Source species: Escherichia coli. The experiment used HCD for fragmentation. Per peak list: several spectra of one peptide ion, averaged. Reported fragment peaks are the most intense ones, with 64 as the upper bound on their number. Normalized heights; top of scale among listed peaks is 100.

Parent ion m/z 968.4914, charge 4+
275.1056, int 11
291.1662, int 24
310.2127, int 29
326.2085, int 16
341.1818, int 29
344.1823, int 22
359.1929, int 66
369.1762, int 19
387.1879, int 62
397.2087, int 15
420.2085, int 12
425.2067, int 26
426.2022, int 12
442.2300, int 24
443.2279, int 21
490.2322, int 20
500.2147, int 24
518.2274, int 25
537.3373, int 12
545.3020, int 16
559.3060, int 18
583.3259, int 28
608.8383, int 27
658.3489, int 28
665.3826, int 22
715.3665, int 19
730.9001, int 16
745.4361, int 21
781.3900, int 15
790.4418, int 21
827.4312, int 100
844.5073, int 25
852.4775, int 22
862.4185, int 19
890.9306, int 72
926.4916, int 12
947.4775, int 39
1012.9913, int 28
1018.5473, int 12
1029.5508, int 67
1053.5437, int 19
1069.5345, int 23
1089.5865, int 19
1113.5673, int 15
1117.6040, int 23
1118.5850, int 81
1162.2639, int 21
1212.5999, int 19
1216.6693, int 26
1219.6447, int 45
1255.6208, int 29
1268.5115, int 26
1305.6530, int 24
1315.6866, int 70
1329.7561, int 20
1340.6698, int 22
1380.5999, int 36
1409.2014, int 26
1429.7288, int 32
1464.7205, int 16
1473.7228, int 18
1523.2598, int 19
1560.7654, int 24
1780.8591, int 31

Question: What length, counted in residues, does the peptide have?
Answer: A total of 36 residues.

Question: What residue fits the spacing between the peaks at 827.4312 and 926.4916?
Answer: The gap is 99.0604, which matches valine (V), residue mass 99.0684.

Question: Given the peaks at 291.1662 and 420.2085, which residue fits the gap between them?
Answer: Observed 129.0423, residue mass 129.0426, matched to glutamate (E).

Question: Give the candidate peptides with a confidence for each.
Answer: TDGLMPVIVQHAVSGEVLMLGYMNPEALDRTIESGK
Certainty: 0.99
Also possible: none close

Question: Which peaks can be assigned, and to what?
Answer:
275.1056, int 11 unassigned
291.1662, int 24 y3
310.2127, int 29 PVI internal
326.2085, int 16 unassigned
341.1818, int 29 unassigned
344.1823, int 22 TIE internal
359.1929, int 66 a4
369.1762, int 19 b4-H2O
387.1879, int 62 b4
397.2087, int 15 unassigned
420.2085, int 12 y4
425.2067, int 26 unassigned
426.2022, int 12 unassigned
442.2300, int 24 unassigned
443.2279, int 21 unassigned
490.2322, int 20 a5
500.2147, int 24 b5-H2O
518.2274, int 25 b5
537.3373, int 12 PVIVQ internal
545.3020, int 16 y10^2+
559.3060, int 18 unassigned
583.3259, int 28 unassigned
608.8383, int 27 unassigned
658.3489, int 28 y12^2+
665.3826, int 22 unassigned
715.3665, int 19 y13^2+
730.9001, int 16 unassigned
745.4361, int 21 unassigned
781.3900, int 15 unassigned
790.4418, int 21 y7
827.4312, int 100 b8
844.5073, int 25 unassigned
852.4775, int 22 unassigned
862.4185, int 19 y15^2+
890.9306, int 72 y16^2+
926.4916, int 12 b9
947.4775, int 39 y17^2+
1012.9913, int 28 y18^2+
1018.5473, int 12 y9
1029.5508, int 67 unassigned
1053.5437, int 19 unassigned
1069.5345, int 23 y19^2+
1089.5865, int 19 y10
1113.5673, int 15 b31^3+
1117.6040, int 23 unassigned
1118.5850, int 81 y31^3+
1162.2639, int 21 y32^3+
1212.5999, int 19 b23-H2O^2+
1216.6693, int 26 unassigned
1219.6447, int 45 unassigned
1255.6208, int 29 y23^2+
1268.5115, int 26 unassigned
1305.6530, int 24 unassigned
1315.6866, int 70 y12
1329.7561, int 20 unassigned
1340.6698, int 22 y25^2+
1380.5999, int 36 unassigned
1409.2014, int 26 y26^2+
1429.7288, int 32 y13
1464.7205, int 16 y27-NH3^2+
1473.7228, int 18 unassigned
1523.2598, int 19 unassigned
1560.7654, int 24 y14
1780.8591, int 31 y16

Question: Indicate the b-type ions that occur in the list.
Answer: b4, b5, b8, b9 and b31.

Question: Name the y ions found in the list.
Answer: y3, y4, y7, y9, y10, y12, y13, y14, y15, y16, y17, y18, y19, y23, y25, y26, y31 and y32.